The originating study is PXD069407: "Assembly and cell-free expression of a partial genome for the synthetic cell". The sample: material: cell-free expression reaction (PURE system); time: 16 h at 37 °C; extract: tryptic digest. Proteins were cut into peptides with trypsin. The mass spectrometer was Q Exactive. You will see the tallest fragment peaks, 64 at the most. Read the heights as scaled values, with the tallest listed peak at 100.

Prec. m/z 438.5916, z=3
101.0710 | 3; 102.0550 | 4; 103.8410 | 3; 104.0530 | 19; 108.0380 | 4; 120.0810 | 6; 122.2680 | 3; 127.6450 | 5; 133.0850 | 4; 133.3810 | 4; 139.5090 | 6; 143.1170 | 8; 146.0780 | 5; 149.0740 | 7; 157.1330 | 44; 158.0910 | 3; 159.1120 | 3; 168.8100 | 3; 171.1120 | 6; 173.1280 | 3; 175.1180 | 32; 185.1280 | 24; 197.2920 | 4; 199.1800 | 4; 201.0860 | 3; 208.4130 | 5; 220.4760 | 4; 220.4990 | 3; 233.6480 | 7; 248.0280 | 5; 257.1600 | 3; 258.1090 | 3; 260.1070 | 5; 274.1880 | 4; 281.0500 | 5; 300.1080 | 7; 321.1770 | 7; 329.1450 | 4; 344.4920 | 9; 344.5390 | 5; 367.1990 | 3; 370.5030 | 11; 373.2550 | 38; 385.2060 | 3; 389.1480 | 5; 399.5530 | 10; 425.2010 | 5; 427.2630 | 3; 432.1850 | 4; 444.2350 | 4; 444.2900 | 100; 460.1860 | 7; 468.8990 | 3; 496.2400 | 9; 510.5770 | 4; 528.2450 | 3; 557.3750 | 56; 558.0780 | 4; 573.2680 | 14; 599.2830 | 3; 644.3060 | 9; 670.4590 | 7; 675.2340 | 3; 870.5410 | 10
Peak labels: 101.07: Imm-Q; 102.06: Imm-E; 104.05: Imm-M; 143.12: int(AV-CO); 157.13: a2; 158.09: y1-NH3; 171.11: int(AV); 175.12: y1; 185.13: b2; 201.09: int(EA); 257.16: y2-NH3; 258.11: int(QE); 260.11: int(MQ); 274.19: y2; 329.15: int(QEA); 373.26: y3; 389.15: int(MQE); 427.26: y4-NH3; 444.29: y4; 460.19: int(MQEA); 557.38: y5; 573.27: b5; 644.31: b6; 670.46: y6; 870.54: y8
Assignment: ALMQEALLAVVR
Probability correct: 99%
Modified residues: none; Elemental formula: C58H104N16O16S; Theoretical neutral mass: 1312.7537 Da; Bonds covered: 9 of 11; From protein: Leucine--tRNA ligase (leuS, Q8XBN8); Position in protein: 748-759